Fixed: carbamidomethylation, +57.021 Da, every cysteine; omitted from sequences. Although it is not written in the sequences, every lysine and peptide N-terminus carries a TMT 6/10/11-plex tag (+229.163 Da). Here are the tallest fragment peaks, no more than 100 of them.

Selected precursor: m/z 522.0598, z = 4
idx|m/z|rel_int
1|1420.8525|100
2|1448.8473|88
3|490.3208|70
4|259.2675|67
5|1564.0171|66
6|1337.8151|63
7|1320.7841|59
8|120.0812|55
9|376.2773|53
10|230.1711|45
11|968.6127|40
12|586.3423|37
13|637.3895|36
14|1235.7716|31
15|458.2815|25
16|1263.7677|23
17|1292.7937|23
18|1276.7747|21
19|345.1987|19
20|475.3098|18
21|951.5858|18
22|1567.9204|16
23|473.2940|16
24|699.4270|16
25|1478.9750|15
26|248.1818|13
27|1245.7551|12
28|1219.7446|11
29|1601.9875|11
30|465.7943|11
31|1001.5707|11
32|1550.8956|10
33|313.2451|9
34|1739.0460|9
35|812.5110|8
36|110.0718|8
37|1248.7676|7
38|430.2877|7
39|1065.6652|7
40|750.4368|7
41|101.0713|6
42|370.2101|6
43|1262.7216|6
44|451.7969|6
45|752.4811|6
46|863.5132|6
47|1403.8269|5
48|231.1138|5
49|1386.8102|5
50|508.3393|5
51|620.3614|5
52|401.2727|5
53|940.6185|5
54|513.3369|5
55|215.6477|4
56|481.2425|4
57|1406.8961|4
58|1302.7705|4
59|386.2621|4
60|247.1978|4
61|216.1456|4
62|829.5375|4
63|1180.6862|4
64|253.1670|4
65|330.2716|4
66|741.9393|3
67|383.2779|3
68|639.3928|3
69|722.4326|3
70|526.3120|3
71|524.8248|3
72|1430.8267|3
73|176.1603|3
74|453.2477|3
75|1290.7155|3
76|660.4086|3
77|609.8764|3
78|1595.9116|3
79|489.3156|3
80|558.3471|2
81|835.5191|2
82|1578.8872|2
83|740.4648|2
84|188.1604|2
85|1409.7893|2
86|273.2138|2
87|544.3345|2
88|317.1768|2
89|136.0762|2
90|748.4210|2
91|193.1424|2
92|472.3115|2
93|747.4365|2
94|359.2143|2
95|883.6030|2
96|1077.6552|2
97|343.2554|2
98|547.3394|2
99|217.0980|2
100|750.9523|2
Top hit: DIQLLRPPTGQFNK, very strong
Modified residues: only the fixed ones
Chemical formula: C89[13C]8H159N23[15N]2O25
Theoretical neutral mass: 2084.2148 Da
Error: -2.3 ppm
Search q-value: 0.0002
Peak identities: 101.0713 is Imm-Q, 120.0812 is Imm-F, 230.1711 is intact tag, 345.1987 is b(1), 376.2773 is y(1), 383.2779 is internal-LLR, 430.2877 is a(2), 458.2815 is b(2), 472.3115 is y(2)-H2O, 473.2940 is y(2)-NH3, 481.2425 is internal-PPTGQ, 490.3208 is y(2), 524.8248 is b(7)-NH3++, 558.3471 is a(3), 586.3423 is b(3), 620.3614 is y(3)-NH3, 637.3895 is y(3), 699.4270 is b(4), 741.9393 is y(11)-NH3++, 747.4365 is y(4)-H2O, 748.4210 is y(4)-NH3, 812.5110 is b(5), 940.6185 is a(6), 951.5858 is b(6)-NH3, 968.6127 is b(6), 1065.6652 is b(7), 1235.7716 is a(9), 1245.7551 is b(9)-H2O, 1263.7677 is b(9), 1292.7937 is a(10), 1302.7705 is b(10)-H2O, 1320.7841 is b(10), 1386.8102 is y(10), 1420.8525 is a(11), 1430.8267 is b(11)-H2O, 1448.8473 is b(11), 1567.9204 is a(12), 1578.8872 is b(12)-NH3, 1595.9116 is b(12)

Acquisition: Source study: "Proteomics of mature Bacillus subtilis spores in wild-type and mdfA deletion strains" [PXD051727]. Sample: Bacillus subtilis PY79. Recorded for this sample: strain: PY79; material: mature spores; extract: high pH reversed-phase peptide fraction; fraction: 7. enzyme=trypsin. Acquired on Orbitrap Fusion.